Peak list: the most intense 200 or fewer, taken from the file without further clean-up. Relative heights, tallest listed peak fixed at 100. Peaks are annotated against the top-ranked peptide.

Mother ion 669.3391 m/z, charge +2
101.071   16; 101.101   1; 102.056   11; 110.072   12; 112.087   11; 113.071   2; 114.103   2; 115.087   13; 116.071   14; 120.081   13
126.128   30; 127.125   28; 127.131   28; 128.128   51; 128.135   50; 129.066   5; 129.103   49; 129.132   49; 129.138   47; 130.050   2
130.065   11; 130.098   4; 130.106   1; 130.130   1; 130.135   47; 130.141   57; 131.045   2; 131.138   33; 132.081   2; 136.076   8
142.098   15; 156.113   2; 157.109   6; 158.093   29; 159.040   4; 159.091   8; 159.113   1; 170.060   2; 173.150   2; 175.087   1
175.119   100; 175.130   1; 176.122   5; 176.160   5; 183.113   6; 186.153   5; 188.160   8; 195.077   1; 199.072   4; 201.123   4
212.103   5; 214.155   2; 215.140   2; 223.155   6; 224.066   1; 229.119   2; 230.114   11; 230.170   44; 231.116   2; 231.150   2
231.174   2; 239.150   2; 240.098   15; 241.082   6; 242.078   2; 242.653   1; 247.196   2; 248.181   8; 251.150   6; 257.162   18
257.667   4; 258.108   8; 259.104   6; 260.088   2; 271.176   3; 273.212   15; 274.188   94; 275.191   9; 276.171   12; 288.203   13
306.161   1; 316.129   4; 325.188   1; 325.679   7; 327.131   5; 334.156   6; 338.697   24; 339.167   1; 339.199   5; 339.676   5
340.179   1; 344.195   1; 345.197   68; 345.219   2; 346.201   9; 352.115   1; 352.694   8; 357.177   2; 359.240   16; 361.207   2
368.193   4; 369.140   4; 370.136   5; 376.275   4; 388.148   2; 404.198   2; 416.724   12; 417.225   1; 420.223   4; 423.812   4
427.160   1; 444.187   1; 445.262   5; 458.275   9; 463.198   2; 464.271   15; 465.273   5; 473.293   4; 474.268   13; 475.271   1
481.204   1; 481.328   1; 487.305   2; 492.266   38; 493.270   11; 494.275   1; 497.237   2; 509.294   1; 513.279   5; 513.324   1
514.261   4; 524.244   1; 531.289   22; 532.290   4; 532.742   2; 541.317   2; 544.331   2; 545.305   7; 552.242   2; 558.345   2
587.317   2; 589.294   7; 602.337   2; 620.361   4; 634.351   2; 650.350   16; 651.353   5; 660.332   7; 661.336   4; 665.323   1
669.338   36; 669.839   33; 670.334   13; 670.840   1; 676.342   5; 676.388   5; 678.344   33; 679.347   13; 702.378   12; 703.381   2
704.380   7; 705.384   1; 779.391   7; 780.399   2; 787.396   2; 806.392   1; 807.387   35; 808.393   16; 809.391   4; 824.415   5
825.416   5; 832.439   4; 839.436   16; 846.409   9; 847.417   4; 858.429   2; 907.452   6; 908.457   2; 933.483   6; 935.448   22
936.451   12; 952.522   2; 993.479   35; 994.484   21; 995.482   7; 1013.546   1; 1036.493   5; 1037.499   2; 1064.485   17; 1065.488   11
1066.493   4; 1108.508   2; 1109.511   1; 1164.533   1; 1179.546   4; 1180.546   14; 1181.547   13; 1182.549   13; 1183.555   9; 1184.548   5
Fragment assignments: 101.071 -> imm. Q, 102.056 -> imm. E, 112.087 -> imm. R-17, 120.081 -> imm. F, 126.128 -> tag reporter, 127.125 -> tag reporter, 127.131 -> tag reporter, 128.128 -> tag reporter, 128.135 -> tag reporter, 129.132 -> tag reporter, 129.138 -> tag reporter, 130.130 -> tag reporter, 130.135 -> tag reporter, 130.141 -> tag reporter, 131.138 -> tag reporter, 157.109 -> y1-18, 158.093 -> y1-17, 159.091 -> imm. W, 175.119 -> y1, 176.122 -> y1 M+1, 201.123 -> internal EV-28, 229.119 -> internal EV, 230.114 -> internal EQ-28, 230.170 -> cleaved tag, 231.116 -> internal EQ-28 M+1, 231.174 -> cleaved tag M+1, 240.098 -> internal EQ-18, 257.162 -> y2-17, 258.108 -> internal EQ, 274.188 -> y2, 275.191 -> y2 M+1, 306.161 -> internal FW-28, 316.129 -> internal WE, 334.156 -> internal FW, 339.167 -> internal QEV-18, 345.197 -> b1, 346.201 -> b1 M+1, 357.177 -> internal QEV, 444.187 -> internal WEQ, 463.198 -> internal FWE, 464.271 -> a2, 465.273 -> a2 M+1, 492.266 -> b2, 493.270 -> b2 M+1, 494.275 -> b2 M+2, 513.279 -> y4-18, 514.261 -> y4-17, 531.289 -> y4, 532.290 -> y4 M+1, 650.350 -> a3, 651.353 -> a3 M+1, 660.332 -> y5, 661.336 -> y5 M+1, 669.338 -> precursor(2+), 669.839 -> precursor(2+) M+1, 678.344 -> b3, 679.347 -> b3 M+1, 779.391 -> a4, 780.399 -> a4 M+1, 807.387 -> b4, 808.393 -> b4 M+1, 809.391 -> b4 M+2, 846.409 -> y6, 847.417 -> y6 M+1, 907.452 -> a5, 908.457 -> a5 M+1, 935.448 -> b5, 936.451 -> b5 M+1, 993.479 -> y7, 994.484 -> y7 M+1, 995.482 -> y7 M+2, 1036.493 -> a6, 1037.499 -> a6 M+1, 1064.485 -> b6, 1065.488 -> b6 M+1, 1066.493 -> b6 M+2
Sequence: [TMT6plex]-DFWEQEVR
P(correct): 99%
Formula: C58[13C]4H89N14[15N]O18
Monoisotopic mass: 1336.6615 Da
Cleavages seen: 7 of 7
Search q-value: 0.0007
From protein: Phosphoenolpyruvate carboxykinase [GTP], mitochondrial (Pck2, Q8BH04)
Protein positions: 601-608
Organism: Mus musculus

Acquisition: Sample from Mus musculus. Experimental condition: strain: C57BL/6 background; material: tibialis anterior muscle; health: mixed: healthy and Duchenne muscular dystrophy models; time: 16 weeks of age; multiplexed genotypes: wild type, mdx, mdx52 (3 mice each); fraction: IEF fraction 21. Digestion: trypsin. Instrument: Q Exactive (fragmentation by HCD).